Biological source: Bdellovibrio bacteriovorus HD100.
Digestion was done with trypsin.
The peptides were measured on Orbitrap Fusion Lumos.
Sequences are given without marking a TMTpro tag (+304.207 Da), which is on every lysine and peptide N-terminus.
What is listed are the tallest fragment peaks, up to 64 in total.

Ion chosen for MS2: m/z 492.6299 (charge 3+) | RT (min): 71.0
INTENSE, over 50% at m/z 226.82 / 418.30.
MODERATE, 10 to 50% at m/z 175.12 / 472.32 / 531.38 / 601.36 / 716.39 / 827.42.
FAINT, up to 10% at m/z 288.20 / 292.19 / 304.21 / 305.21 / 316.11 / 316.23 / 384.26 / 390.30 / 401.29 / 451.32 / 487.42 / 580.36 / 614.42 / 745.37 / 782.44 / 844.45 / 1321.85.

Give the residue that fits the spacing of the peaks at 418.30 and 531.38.
Measured gap 113.08 versus residue mass 113.08: a match to leucine or isoleucine (L/I).

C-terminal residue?
Arginine, written R.

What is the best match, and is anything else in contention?
LITQDEAILR
Confidence: 99%

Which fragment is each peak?
m/z 175.12: y1
m/z 288.20: y2
m/z 305.21: cleaved tag
m/z 316.11: internal-DEA
m/z 384.26: y3-NH3
m/z 390.30: a1
m/z 401.29: y3
m/z 418.30: b1
m/z 472.32: y4
m/z 531.38: b2
m/z 601.36: y5
m/z 614.42: b3-H2O
m/z 716.39: y6
m/z 827.42: y7-NH3
m/z 844.45: y7

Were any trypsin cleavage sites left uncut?
No, none.

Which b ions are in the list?
b1 and b2.

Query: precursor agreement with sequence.
Error in ppm: -0.1 (calculated m/z 492.6299).